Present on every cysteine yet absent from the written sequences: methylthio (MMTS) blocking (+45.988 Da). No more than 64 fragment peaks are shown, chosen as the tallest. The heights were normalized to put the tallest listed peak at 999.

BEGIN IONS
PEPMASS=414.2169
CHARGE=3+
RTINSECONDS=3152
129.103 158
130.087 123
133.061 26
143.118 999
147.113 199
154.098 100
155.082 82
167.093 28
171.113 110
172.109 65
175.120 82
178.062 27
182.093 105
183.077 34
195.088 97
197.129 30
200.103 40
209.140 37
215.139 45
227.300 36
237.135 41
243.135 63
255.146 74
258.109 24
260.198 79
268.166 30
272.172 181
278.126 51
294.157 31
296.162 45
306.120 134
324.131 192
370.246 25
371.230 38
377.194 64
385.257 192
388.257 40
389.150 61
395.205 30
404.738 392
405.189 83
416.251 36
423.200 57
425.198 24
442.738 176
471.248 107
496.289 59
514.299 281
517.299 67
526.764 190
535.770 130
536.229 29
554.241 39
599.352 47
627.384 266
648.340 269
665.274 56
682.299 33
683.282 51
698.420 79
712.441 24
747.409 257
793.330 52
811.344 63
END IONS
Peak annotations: {"y1": 147.113, "y2": 260.198, "y3": 388.257, "y4": 517.299, "y5": 648.340, "y6": 747.409, "y7++": 442.738, "y8++": 471.248, "y9++": 535.770, "b2": 171.113, "y1-H2O": 129.103, "y1-NH3": 130.087, "y3-H2O": 370.246, "y3-NH3": 371.230, "y9-H2O++": 526.764, "a2": 143.118, "int. GH-CO": 167.093, "int. GH": 195.088, "int. HV-CO": 209.140, "int. LE-CO": 215.139, "int. HV": 237.135, "int. LE": 243.135, "int. EQ": 258.109, "int. GHV": 294.157, "int. EGH-H2O": 306.120, "int. EGH": 324.131, "int. MEQ": 389.150, "int. EGHV": 423.200, "int. GHVM": 425.198}
Possible sequences:
1. GLEGHVMEQLK - firm
PTMs: none | Theoretical neutral mass: 1239.6282 Da | Error: +0.6 ppm | Share of listed intensity explained: 57% | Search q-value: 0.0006 | Neutral mass: 1239.629 Da

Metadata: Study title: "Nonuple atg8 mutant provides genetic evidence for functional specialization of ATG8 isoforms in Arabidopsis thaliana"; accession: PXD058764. Species of origin: Arabidopsis thaliana. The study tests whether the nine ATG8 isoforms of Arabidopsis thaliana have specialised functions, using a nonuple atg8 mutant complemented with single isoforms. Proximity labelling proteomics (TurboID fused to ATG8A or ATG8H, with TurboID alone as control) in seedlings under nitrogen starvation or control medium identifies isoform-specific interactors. Sample details: strain: Col-0; material: seedlings, 7-day-old; extract: streptavidin pull-down of biotinylated proteins, on-bead trypsin digest. Proteins were cut into peptides with trypsin. The instrument in this experiment was Orbitrap Exploris 480; ions were fragmented by HCD.